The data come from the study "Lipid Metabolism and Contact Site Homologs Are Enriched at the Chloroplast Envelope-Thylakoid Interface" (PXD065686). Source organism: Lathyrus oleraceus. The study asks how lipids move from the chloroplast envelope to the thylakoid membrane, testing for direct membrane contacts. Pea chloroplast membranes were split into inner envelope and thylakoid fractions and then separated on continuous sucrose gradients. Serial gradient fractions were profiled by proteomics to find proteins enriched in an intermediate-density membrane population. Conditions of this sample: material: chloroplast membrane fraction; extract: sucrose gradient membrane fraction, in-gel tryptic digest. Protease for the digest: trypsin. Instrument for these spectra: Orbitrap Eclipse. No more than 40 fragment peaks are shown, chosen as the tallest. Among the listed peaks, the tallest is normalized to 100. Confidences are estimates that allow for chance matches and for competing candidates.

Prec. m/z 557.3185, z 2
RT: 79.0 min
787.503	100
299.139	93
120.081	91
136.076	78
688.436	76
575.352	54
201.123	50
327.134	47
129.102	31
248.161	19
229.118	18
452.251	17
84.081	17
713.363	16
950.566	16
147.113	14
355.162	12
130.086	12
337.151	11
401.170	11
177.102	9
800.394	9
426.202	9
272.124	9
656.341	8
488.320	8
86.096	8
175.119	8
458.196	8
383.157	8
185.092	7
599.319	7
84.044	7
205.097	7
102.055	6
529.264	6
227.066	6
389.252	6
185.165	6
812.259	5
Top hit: YYVLSVLTR (confident)
Molecular formula: C53H84N12O14
Calculated monoisotopic mass: 1112.6230 Da
Error: -0.5 ppm
Matched intensity: 59%
Protein: 23 kDa subunit of oxygen evolving system of photosystem II (KIW84_020509, A0A9D4Y7B5)
Location: 210-218
Species: Pisum sativum
Measured neutral mass: 1112.622 Da
Order taken from the database: L7-T8
Fragment annotation: immonium L/I (86.096); immonium Y (136.076); y1 (175.119); int. LS (201.123); a2 (299.139); b2 (327.134); y3 (389.252); b3 (426.202); y4 (488.320); y5 (575.352); y6 (688.436); y7 (787.503); y8 (950.566)